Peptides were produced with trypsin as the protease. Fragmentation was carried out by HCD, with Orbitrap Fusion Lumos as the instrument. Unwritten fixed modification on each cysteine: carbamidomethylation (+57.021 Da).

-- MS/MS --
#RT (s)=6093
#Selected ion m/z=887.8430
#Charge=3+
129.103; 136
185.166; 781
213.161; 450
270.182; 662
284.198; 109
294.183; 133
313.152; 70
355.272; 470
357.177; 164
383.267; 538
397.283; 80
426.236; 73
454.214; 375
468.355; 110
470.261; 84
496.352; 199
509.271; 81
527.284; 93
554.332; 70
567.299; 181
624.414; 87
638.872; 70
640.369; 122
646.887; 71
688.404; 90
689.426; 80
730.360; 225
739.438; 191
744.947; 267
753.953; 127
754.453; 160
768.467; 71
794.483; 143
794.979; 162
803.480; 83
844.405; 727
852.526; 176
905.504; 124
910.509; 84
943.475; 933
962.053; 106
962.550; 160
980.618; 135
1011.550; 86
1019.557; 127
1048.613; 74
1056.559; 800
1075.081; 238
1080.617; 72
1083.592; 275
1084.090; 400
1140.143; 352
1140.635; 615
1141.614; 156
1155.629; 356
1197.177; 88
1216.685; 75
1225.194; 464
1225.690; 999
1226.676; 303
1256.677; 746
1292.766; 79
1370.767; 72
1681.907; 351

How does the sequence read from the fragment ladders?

The precursor m/z of 887.8430 at charge 3+ translates to a neutral mass of 2660.507 Da.

Reading from the C-terminal end, the y series starts at water plus a proton (19.018):
y2 294.183: +275.165 = a gap that fits F + K (order open)
y3 454.214: +160.031 = C(+57.02)
y4 567.299: +113.085 = L/I
y5 730.360: +163.061 = Y
y6 844.405: +114.045 = N
y7 943.475: +99.070 = V
y8 1056.559: +113.084 = L/I
y9 1155.629: +99.070 = V
y10 1256.677: +101.048 = T
y? 1681.907: +425.230 = an open gap
Taking the last y ion from MH+ leaves 979.61 = an open gap

The b-ion series, read from the N-terminus, with a start of 1.007 (one proton):
b2 213.161: +212.154 = a gap that fits L/I + V (order open)
b3 270.182: +57.021 = G
b4 383.267: +113.085 = L/I
b5 496.352: +113.085 = L/I
b6 624.414: +128.062 = Q
b7 739.438: +115.024 = D
b8 852.526: +113.088 = L/I
b9 980.618: +128.092 = K
b? 1292.766: +312.148 = an open gap

From b 1292.766, y 1256.677 and the neutral mass: 113.08 = L/I

These steps get as far as [gap 212.154]GLLQDLK[gap 312.148]LTVLVNYLC[gap 275.165], leaving the gaps open. L is written for L/I.

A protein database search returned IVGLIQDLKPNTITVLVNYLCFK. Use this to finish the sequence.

- IV: calculated 212.152, observed 212.154
- PNT: calculated 312.143, observed 312.148
- FK: calculated 275.163, observed 275.165
Its calculated mass is 2660.498 Da, and the precursor gives 2660.507.

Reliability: 99%
Ion assignments: 129.103 y_1-H2O+ | 185.166 a_2+ | 213.161 b_2+ | 270.182 b_3+ | 284.198 internal GLI | 294.183 y_2+ | 313.152 internal PNT | 355.272 a_4+ | 357.177 internal IQD | 383.267 b_4+ | 426.236 internal PNTI | 454.214 y_3+ | 468.355 a_5+ | 470.261 internal LIQD | 496.352 b_5+ | 527.284 internal PNTIT | 567.299 y_4+ | 624.414 b_6+ | 646.887 b_12++ | 730.360 y_5+ | 739.438 b_7+ | 744.947 b_14-H2O++ | 753.953 b_14++ | 754.453 b_14++ iso1 | 794.483 b_15-H2O++ | 794.979 b_15-NH3++ | 803.480 b_15++ | 844.405 y_6+ | 852.526 b_8+ | 905.504 y_15++ | 943.475 y_7+ | 962.053 y_16++ | 962.550 y_16++ iso1 | 980.618 b_9+ | 1019.557 y_17++ | 1056.559 y_8+ | 1075.081 y_18-NH3++ | 1083.592 y_18++ | 1084.090 y_18++ iso1 | 1140.143 y_19++ | 1140.635 y_19++ iso1 | 1155.629 y_9+ | 1225.194 y_21++ | 1225.690 y_21++ iso1 | 1256.677 y_10+ | 1292.766 b_12+ | 1681.907 y_14+